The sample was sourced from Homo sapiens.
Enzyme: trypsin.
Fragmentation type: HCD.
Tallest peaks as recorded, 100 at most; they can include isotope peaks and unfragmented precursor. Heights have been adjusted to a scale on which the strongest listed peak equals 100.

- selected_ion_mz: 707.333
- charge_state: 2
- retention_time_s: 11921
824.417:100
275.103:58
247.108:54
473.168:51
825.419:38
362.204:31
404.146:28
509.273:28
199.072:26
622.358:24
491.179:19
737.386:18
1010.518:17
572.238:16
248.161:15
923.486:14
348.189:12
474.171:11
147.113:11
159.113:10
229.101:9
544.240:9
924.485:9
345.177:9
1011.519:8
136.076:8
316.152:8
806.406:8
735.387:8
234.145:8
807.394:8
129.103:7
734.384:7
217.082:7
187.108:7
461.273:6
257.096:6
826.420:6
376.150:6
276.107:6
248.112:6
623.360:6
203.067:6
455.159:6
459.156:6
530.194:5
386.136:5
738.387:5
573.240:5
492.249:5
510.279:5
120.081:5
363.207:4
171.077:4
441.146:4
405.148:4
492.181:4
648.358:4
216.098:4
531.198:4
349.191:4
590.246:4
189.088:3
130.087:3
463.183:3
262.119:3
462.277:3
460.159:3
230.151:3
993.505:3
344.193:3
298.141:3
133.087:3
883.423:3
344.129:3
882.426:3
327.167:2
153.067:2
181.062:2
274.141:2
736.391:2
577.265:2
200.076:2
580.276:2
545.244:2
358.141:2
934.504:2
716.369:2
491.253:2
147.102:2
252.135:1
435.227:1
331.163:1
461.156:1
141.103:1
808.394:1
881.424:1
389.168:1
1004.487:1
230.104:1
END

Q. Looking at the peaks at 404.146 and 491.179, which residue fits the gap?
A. With a residue mass of 87.032, serine (S) matches the gap of 87.033.

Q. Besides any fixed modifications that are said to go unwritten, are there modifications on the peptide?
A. Yes, specifically cyclisation to pyroglutamate on the N-terminus.

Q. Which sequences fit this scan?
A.
1. [Gln->pyro-Glu]-QYESVSDLFNTK 0.99

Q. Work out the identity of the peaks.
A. [(120.081, "immonium F"), (129.103, "y(1)-H2O"), (130.087, "y(1)-NH3"), (136.076, "immonium Y"), (147.113, "y(1)"), (159.113, "int SV-CO"), (187.108, "int SV"), (189.088, "int ES-CO"), (199.072, "int ES-H2O"), (200.076, "int ES-H2O M+1"), (203.067, "int SD"), (216.098, "int NT"), (217.082, "int ES"), (230.151, "y(2)-H2O"), (247.108, "a(2)"), (248.112, "a(2) M+1"), (248.161, "y(2)"), (257.096, "b(2)-H2O"), (262.119, "int FN"), (274.141, "int SVS"), (275.103, "b(2)"), (276.107, "b(2) M+1"), (298.141, "int ESV-H2O"), (316.152, "int ESV"), (344.193, "y(3)-H2O"), (345.177, "y(3)-NH3"), (362.204, "y(3)"), (363.207, "y(3) M+1"), (376.150, "a(3)"), (386.136, "b(3)-H2O"), (389.168, "int SVSD"), (404.146, "b(3)"), (405.148, "b(3) M+1"), (463.183, "a(4)"), (473.168, "b(4)-H2O"), (474.171, "b(4)-H2O M+1"), (491.179, "b(4)"), (492.181, "b(4) M+1"), (492.249, "y(4)-NH3"), (509.273, "y(4)"), (510.279, "y(4) M+1"), (572.238, "b(5)-H2O"), (573.240, "b(5)-H2O M+1"), (590.246, "b(5)"), (622.358, "y(5)"), (623.360, "y(5) M+1"), (737.386, "y(6)"), (738.387, "y(6) M+1"), (806.406, "y(7)-H2O"), (807.394, "y(7)-NH3"), (808.394, "y(7)-NH3 M+1"), (824.417, "y(7)"), (825.419, "y(7) M+1"), (826.420, "y(7) M+2"), (923.486, "y(8)"), (924.485, "y(8) M+1"), (1010.518, "y(9)"), (1011.519, "y(9) M+1")]

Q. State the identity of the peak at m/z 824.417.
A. At m/z 824.417: y(7), corresponding to the last 7 residues (SDLFNTK), charge 1+.

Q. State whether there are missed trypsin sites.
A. None were missed.

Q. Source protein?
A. Nesprin-2 (SYNE2, Q8WXH0), residues 1817 to 1828.

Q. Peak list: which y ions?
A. y1, y2, y3, y4, y5, y6, y7, y8 and y9.